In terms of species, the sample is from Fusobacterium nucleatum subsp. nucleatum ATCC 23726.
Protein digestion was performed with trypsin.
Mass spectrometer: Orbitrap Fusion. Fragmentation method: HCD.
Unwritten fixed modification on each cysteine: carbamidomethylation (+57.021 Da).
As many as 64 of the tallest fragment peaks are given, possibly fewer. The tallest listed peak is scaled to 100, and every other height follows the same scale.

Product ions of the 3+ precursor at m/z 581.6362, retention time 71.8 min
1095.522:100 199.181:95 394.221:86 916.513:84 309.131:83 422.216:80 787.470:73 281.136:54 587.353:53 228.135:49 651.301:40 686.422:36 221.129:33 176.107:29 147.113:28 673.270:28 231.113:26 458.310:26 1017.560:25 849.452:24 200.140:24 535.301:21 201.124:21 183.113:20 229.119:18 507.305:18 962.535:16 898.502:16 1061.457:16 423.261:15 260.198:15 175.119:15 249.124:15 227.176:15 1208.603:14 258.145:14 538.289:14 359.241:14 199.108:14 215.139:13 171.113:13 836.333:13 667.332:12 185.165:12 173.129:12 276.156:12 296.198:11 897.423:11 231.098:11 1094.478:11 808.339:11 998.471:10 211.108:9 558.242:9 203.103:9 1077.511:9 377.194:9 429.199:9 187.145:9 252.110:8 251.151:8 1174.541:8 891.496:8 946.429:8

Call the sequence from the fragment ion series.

A neutral mass of 1741.887 Da follows from the precursor at m/z 581.6362 with charge 3+.

From a start of water plus a proton (19.018), the y ions read from the C-terminal end:
y1 147.113: +128.095 = K
y2 260.198: +113.085 = L/I
y3 423.261: +163.063 = Y
y4 538.289: +115.028 = D
y5 667.332: +129.043 = E
y7 897.423: +230.091 = a gap (could be E + T, or M + V, in either order)
y8 998.471: +101.048 = T
y9 1095.522: +97.051 = P
y10 1208.603: +113.081 = L/I
What remains between the final y ion and the whole peptide (MH+)? 534.29 = a gap, left open

b ions in order from the N-terminus, measured from a proton (1.007):
b2 227.176: +226.169 = a gap consistent with L/I + L/I
b ion 535.301: +308.125 = a gap, left open

So far the sequence reads <gap 226.169><gap 308.125>LPT<gap 230.091>EDYLK, with masses in place of the unread parts. Any L could be I.

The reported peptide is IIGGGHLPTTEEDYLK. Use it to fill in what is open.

226.169 = II (calculated 226.168)
308.125 = GGGH (calculated 308.123)
230.091 = TE (calculated 230.090)
Its calculated mass is 1741.889 Da, and the precursor gives 1741.887.

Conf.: 99%
Peak assignments: 147.113 (y1); 199.181 (a2); 227.176 (b2); 228.135 (int IGG); 252.110 (int GGH); 260.198 (y2); 309.131 (int GGGH); 423.261 (y3); 429.199 (int PTTE); 507.305 (a6); 535.301 (b6); 538.289 (y4); 558.242 (int PTTEE); 667.332 (y5); 673.270 (int PTTEED); 897.423 (y7); 998.471 (y8); 1077.511 (y9-H2O); 1095.522 (y9); 1208.603 (y10)